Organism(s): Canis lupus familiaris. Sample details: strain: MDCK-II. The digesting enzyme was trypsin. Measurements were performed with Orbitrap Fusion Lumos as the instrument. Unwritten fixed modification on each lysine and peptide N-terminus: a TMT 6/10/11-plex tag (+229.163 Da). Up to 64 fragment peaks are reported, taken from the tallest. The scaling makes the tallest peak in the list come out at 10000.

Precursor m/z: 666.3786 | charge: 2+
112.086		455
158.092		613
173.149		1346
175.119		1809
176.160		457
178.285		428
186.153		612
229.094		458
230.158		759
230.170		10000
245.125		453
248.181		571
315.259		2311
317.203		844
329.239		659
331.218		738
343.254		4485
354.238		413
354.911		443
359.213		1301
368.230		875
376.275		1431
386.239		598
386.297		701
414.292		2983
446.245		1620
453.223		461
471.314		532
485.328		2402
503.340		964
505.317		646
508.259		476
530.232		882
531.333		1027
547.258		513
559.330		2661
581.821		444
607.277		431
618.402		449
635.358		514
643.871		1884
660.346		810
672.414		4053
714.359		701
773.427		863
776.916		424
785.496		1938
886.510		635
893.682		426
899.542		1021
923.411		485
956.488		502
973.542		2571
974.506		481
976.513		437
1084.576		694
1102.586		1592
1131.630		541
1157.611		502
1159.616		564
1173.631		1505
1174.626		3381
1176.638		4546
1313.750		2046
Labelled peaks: 175.12 y(1) +R, 547.26 y(5), 660.35 y(6) +I, 773.43 y(7) +L, 886.51 y(8) +I, 973.54 y(9) +S, 359.21 b(1) +E, 446.25 b(2) +S, 559.33 b(3) +I, 672.41 b(4) +L, 785.50 b(5) +I, 899.54 b(6) +N, 158.09 y(1)-NH3, 245.13 y(2)-NH3, 530.23 y(5)-NH3, 331.22 a(1), 531.33 a(3), 112.09 R-NH3 immonium, 230.17 tag ion
Plausible peptides: {"ESILINNGSR": "99%"}
PTMs: only the fixed ones
Calculated monoisotopic mass: 1330.7408 Da
Mass error: +1.4 ppm
Bond coverage: 7 of 9